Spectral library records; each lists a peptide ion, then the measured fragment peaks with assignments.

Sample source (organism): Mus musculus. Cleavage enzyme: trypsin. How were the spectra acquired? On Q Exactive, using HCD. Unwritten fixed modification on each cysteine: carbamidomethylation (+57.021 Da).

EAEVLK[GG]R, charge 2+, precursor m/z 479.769
67.446	2	?
69.070	4	?
70.066	8	?
72.081	22	imm V
74.060	7	?
84.045	9	imm E-H2O
84.081	29	?
86.097	100	imm L/I
87.056	11	?
101.071	3	?
102.055	22	a1+
110.071	2	?
115.050	10	?
120.081	11	?
129.066	7	?
129.102	13	?
130.050	4	?
130.086	4	?
141.102	5	?
143.118	6	?
147.076	5	?
147.113	7	?
155.081	11	?
171.112	25	?
173.092	18	a2+
175.070	2	?
175.119	15	y1+
183.076	17	b2-H2O+
183.113	5	?
189.087	4	?
197.128	4	?
199.180	4	?
201.087	12	b2+
201.123	5	?
217.082	6	?
242.149	4	?
257.123	3	?
284.124	4	?
312.119	14	b3-H2O+
313.703	3	?
315.207	4	y4++
330.128	5	b3+
342.213	10	?
370.723	5	y5-H2O++
383.191	4	?
411.187	5	b4-H2O+
413.743	6	?
417.257	15	y2+
442.252	4	?
470.763	4	p-H2O++
473.318	5	?
527.291	3	?
528.295	3	?
530.341	42	y3+
589.367	10	?
629.409	19	y4+
660.398	5	?
717.427	16	?
740.434	3	y5-H2O+
758.451	16	y5+
763.393	4	?
788.467	12	?
826.470	3	?
845.483	30	?
Probability: 99%

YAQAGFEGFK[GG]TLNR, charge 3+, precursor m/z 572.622
119.049	4	?
120.081	42	imm F
129.102	15	?
130.086	4	?
136.076	100	imm Y
147.113	8	?
155.081	3	?
158.093	3	y1-NH3+
159.092	3	?
172.107	3	int AQ-CO
173.129	3	?
175.119	14	y1+
177.102	5	int GF-CO
183.076	4	?
185.165	23	?
187.072	2	int EG
187.143	3	?
199.180	3	?
200.103	11	int AQ
201.124	3	?
205.097	3	int GF
207.113	36	a2+
213.159	4	?
235.107	14	b2+
271.142	3	int AQA
276.133	4	int AGF
284.124	4	?
289.161	11	y2+
359.171	3	?
363.170	4	b3+
373.219	9	y5++
402.246	8	y3+
428.225	3	?
475.275	4	?
501.768	3	?
502.265	3	?
503.295	27	y4+
504.284	9	?
530.778	3	y8-H2O++
574.316	9	?
584.807	3	?
613.326	4	y9++
649.330	3	?
677.357	9	y11++
691.839	13	?
730.439	5	?
732.371	9	y12-H2O++
732.871	10	y12-NH3++
734.376	9	?
745.437	14	y5+
746.431	3	?
759.372	3	?
762.895	5	?
776.889	15	y13++
792.390	9	?
816.449	3	?
843.532	3	?
892.502	4	y6+
949.524	28	y7+
1078.563	11	y8+
1079.579	3	?
1225.610	3	y9+
1282.656	4	y10+
1353.695	3	y11+
Probability: 99%